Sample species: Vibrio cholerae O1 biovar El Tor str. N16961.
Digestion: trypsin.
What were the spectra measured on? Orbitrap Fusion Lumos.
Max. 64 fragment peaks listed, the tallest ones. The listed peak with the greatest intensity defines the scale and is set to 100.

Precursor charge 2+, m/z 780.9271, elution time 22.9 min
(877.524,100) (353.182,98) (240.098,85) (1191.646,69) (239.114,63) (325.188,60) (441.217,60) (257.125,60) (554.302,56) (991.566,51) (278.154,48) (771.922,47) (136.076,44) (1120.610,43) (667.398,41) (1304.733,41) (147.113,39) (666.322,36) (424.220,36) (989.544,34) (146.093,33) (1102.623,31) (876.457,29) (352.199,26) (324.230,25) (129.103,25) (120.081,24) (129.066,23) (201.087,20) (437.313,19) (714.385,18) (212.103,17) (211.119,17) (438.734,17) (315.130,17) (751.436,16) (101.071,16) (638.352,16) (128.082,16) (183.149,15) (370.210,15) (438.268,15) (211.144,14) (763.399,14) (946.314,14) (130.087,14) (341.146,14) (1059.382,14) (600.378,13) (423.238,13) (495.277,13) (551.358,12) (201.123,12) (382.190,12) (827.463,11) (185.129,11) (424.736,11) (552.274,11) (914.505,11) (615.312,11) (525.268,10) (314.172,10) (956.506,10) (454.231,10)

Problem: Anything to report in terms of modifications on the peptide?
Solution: None to report.

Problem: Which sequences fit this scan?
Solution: QQIAENPILLYMK
Posterior probability: 0.99
Could also be: n/a

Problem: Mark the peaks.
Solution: y7 = 877.52 | b3-NH3 = 353.18 | b2-NH3 = 240.10 | y10 = 1191.65 | b2-H2O = 239.11 | int NPI = 325.19 | y3 = 441.22 | b2 = 257.13 | y4 = 554.30 | y8 = 991.57 | y2 = 278.15 | p-H2O++ = 771.92 | Y immonium = 136.08 | y9 = 1120.61 | y11 = 1304.73 | y1 = 147.11 | b6-H2O = 666.32 | b4-NH3 = 424.22 | b9-H2O = 989.54 | b10-H2O = 1102.62 | b8-H2O = 876.46 | b3-H2O = 352.20 | int PIL = 324.23 | y1-H2O = 129.10 | int AE = 201.09 | int PILL = 437.31 | int NP = 212.10 | int AEN = 315.13 | a1 = 101.07 | int PI-CO = 183.15 | b3 = 370.21 | int PI = 211.14 | y1-NH3 = 130.09 | int ENP = 341.15 | int PILLY = 600.38 | b4-H2O = 423.24 | int IA = 185.13 | b5-H2O = 552.27 | int IAE = 314.17 | int ENPI = 454.23

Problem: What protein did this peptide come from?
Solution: Glutaredoxin (VC_2044, Q9KQF4), residues 9 to 21.

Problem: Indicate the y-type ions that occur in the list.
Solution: y1, y2, y3, y4, y7, y8, y9, y10 and y11.

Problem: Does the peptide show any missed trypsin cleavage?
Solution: Zero.

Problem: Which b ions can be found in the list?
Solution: b2 and b3.